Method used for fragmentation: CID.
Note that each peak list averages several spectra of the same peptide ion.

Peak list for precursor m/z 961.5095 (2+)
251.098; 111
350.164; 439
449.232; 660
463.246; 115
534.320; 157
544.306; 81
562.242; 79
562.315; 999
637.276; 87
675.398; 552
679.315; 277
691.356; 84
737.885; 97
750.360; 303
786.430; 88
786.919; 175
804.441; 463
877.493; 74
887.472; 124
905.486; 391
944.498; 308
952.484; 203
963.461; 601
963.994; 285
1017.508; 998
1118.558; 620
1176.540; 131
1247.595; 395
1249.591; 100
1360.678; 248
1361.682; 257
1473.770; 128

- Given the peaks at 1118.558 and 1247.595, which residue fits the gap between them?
  The spacing of 129.037 matches glutamate (E), whose residue mass is 129.043.

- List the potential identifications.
  SYVVILETGPLADTTQSK
Confidence: secure, 99%

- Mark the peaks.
  - 463.246: y4
- 679.315: y6
- 750.360: y7
- 1017.508: y10
- 1118.558: y11
- 1247.595: y12
- 1360.678: y13
- 1473.770: y14
- 786.919: y15++
- 251.098: b2
- 350.164: b3
- 449.232: b4
- 562.315: b5
- 675.398: b6
- 804.441: b7
- 905.486: b8
- 544.306: b5-H2O
- 786.430: b7-H2O
- 887.472: b8-H2O
- 944.498: b9-H2O
- 534.320: a5
- 877.493: a8
- 952.484: p-H2O++
- 1361.682: y13 isotope

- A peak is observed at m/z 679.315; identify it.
  The peak at m/z 679.315 belongs to y6, i.e. the last 6 residues (DTTQSK), charge 1+.

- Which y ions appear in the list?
  y4, y6, y7, y10, y11, y12, y13, y14 and y15.

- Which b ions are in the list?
  b2, b3, b4, b5, b6, b7 and b8.